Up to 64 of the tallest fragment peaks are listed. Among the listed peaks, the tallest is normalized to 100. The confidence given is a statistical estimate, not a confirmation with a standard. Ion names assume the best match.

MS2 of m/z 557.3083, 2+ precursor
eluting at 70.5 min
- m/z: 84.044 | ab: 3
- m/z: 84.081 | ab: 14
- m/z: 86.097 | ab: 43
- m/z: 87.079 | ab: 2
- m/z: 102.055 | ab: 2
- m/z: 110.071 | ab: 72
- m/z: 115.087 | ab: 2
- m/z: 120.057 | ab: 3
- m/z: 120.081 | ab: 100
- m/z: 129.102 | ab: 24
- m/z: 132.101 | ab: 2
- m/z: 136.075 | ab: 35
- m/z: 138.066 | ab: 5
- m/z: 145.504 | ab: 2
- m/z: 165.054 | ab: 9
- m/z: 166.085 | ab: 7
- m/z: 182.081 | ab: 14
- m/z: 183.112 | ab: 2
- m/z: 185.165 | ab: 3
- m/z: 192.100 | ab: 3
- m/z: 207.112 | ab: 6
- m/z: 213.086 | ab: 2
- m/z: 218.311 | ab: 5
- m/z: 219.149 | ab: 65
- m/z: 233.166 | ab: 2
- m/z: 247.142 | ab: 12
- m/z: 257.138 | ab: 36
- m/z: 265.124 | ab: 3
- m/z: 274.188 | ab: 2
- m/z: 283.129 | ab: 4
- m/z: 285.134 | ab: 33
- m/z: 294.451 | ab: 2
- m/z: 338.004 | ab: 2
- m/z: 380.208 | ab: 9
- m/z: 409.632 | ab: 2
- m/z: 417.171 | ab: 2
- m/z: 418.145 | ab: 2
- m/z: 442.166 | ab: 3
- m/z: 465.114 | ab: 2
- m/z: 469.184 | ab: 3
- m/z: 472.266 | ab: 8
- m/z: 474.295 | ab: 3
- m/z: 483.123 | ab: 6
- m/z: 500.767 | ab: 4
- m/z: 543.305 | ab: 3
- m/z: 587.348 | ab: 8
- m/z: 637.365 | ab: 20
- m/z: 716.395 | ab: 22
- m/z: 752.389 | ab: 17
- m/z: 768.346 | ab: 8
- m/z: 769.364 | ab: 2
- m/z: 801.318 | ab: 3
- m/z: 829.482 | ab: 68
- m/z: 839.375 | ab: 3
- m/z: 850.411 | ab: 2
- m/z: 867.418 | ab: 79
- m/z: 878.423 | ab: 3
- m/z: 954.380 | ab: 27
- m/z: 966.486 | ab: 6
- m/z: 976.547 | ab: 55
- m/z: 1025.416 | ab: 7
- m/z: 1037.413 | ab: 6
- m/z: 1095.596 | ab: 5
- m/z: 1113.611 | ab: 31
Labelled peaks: 84.044 (E-18 immonium); 86.097 (L/I immonium); 102.055 (E immonium); 110.071 (H immonium); 120.081 (F immonium); 132.101 (y1); 257.138 (a2); 285.134 (b2); 380.208 (b3-18); 587.348 (y5); 716.395 (y6); 829.482 (y7); 976.547 (y8); 1113.611 (precursor)
Suggested sequence: HFLEVAREL
Reliability: secure, 98%
Calculated mass: 1112.5978 Da; Bonds covered: 5 of 8; Precursor neutral mass: 1112.602 Da; Order not fixed by the main ion series: V5-E8

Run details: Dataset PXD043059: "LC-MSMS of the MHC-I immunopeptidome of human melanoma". Sample: Homo sapiens. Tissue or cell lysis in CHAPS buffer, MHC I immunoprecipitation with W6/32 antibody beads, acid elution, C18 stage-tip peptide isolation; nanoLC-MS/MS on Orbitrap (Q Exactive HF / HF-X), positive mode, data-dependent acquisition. These are peptides measured without any protease digest.